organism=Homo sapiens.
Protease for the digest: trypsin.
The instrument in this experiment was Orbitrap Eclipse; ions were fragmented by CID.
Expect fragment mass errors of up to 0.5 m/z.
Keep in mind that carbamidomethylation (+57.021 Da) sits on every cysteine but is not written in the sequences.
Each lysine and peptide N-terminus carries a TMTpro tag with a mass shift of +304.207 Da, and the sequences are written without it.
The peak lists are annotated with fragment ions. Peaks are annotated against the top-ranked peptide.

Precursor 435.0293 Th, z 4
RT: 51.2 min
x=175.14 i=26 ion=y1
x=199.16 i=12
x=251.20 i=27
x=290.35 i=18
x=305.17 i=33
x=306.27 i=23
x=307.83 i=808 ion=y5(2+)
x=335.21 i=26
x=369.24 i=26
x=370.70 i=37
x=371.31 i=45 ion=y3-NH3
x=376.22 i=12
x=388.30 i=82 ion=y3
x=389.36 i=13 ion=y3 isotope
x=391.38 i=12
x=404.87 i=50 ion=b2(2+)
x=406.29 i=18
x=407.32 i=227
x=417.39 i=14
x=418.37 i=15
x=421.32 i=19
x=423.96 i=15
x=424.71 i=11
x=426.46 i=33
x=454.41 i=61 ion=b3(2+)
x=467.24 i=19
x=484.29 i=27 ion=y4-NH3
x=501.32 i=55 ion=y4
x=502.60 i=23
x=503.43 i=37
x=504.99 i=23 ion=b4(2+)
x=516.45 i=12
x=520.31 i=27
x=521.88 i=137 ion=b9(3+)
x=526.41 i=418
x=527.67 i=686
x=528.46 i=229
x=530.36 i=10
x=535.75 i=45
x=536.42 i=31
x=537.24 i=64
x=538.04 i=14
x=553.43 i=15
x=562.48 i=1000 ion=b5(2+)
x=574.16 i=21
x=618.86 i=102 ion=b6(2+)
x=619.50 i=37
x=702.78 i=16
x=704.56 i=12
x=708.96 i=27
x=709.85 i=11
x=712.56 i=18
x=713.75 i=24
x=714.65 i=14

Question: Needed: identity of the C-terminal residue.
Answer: Arginine (R).

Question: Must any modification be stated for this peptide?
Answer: No, none to report.

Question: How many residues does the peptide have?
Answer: Number of residues: 10.

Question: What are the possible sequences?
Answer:
- KAVTDLLGRR (0.99)

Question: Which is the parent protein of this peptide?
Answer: Actin nucleation-promoting factor WASL (WASL, O00401), residues 132 to 141.

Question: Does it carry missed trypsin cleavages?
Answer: Uncut after K1 and R9; total 2.

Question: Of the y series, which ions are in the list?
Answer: y1, y3, y4 and y5.